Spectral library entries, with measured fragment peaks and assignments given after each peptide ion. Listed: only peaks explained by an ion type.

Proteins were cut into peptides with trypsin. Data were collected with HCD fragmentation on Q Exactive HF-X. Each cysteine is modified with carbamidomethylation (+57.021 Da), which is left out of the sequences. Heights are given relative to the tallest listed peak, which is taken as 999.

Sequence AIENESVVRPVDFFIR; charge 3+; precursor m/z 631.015
102.057 54 imm(E)
120.083 180 imm(F)
157.136 999 a2
175.122 107 y1
185.131 318 b2
187.111 31 internal SV
215.142 93 internal IE-CO
226.085 48 internal EN-H2O
243.138 27 internal IE
244.097 48 internal EN
261.162 36 internal FI
314.175 44 b3
525.309 77 y8++
574.842 117 y9++
582.349 228 y4
624.377 86 y10++
667.892 350 y11++
732.416 149 y12++
789.436 432 y13++
844.955 138 y14-H2O++
845.453 176 y14-NH3++
853.958 999 y14++
893.503 76 y7
910.497 27 y15++
Match probability: 0.99